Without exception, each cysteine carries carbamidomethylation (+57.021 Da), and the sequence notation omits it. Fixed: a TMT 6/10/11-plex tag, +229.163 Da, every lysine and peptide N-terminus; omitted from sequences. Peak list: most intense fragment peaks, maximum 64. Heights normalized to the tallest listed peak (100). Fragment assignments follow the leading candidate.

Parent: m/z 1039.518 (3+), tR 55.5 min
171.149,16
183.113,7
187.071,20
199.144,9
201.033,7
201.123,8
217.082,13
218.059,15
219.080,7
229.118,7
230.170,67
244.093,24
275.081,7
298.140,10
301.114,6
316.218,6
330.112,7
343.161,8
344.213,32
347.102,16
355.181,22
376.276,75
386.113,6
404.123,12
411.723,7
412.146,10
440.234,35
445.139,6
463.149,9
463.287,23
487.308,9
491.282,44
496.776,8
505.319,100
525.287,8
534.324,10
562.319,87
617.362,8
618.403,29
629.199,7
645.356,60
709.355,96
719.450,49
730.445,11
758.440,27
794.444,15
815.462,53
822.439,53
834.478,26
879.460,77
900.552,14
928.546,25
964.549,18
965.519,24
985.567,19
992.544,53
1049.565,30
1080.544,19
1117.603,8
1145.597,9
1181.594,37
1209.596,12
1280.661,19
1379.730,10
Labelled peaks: 376.276: y_1, 505.319: y_2, 618.403: y_3, 719.450: y_4, 834.478: y_5, 965.519: y_6, 1080.544: y_7, 1181.594: y_8, 1280.661: y_9, 1379.730: y_10, 344.213: b_1, 491.282: b_2, 562.319: b_3, 709.355: b_4, 822.439: b_5, 879.460: b_6, 992.544: b_7, 1049.565: b_8, 1209.596: b_9, 487.308: y_2-H2O, 645.356: b_4-CH4SO, 758.440: b_5-CH4SO, 815.462: b_6-CH4SO, 928.546: b_7-CH4SO, 985.567: b_8-CH4SO, 1145.597: b_9-CH4SO, 316.218: a_1, 463.287: a_2, 534.324: a_3, 794.444: a_5, 964.549: a_7, 171.149: internal-VV-CO, 183.113: internal-VT-H2O, 187.071: internal-GE, 199.144: internal-VV, 201.123: internal-VT, 217.082: internal-TD, 218.059: internal-GC, 219.080: internal-AM[+15.9949], 229.118: internal-EV, 244.093: internal-GEG, 275.081: internal-GCG, 301.114: internal-GEGG, 343.161: internal-GGEV, 347.102: internal-CGE, 404.123: internal-GCGE, 463.149: internal-TDMD, 230.170: intact tag
Possible peptides:
1. NFAM[+15.9949]IGLGCGEGGEVVVTDMDTIEK	99%
Mods: oxidation on M4 | Molecular formula: C127[13C]8H220N30[15N]2O45S3 | Theoretical neutral mass: 3115.5282 Da | Bond coverage: 19 of 24 | Taxon: Rattus norvegicus | Neutral mass: 3115.532 Da | Residues the ladder does not order: G10-V15

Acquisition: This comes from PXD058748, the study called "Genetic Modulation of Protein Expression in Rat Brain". The analysed material came from Rattus norvegicus. Sample conditions: material: whole brain. Protease used: trypsin. Mass spectrometer Orbitrap Fusion, fragmentation HCD.